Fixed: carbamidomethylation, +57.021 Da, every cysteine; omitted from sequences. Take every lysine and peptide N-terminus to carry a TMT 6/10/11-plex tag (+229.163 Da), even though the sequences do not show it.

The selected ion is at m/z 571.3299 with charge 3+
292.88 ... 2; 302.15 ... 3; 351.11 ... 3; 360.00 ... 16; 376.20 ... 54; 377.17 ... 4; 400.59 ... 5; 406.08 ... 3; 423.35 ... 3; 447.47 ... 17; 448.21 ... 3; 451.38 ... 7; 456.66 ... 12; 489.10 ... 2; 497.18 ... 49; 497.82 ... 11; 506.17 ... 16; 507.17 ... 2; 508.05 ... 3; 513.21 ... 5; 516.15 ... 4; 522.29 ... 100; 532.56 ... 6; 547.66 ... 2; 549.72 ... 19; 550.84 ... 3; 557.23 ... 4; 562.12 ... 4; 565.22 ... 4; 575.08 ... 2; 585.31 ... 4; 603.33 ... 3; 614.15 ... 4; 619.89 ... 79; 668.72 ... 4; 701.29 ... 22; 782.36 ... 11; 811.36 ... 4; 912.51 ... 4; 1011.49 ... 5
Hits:
* LQLQVTVSS[Phospho]AK (98%)
Precursor mass error: -0.5 ppm
Explained intensity: 62%
Cleavages seen: 6 of 10
Protein match: NEDD4-like E3 ubiquitin-protein ligase WWP1 (WWP1, Q9H0M0)
Peak assignments:
mz,ion
302.15,y4-H3PO4^2
376.20,y1
377.17,y1 M+1
400.59,y5^2
447.47,y2
451.38,y6^2
456.66,b6^2
497.18,b7-H2O^2
506.17,b7^2
549.72,b8^2
603.33,y4-H3PO4
614.15,y3
619.89,b10-H3PO4^2
701.29,y4
782.36,y5-H2O
811.36,b5
912.51,b6
1011.49,b7

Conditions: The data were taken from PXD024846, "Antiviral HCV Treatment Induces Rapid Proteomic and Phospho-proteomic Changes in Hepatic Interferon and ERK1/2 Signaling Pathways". Organism(s): Homo sapiens. Sample details: material: liver biopsy; clinical group: chronic hepatitis C virus infection; treatment: before and after direct-acting antiviral therapy mixed in TMT plex. For these measurements the instrument was Orbitrap Fusion. Expect fragment mass errors of up to 0.5 m/z.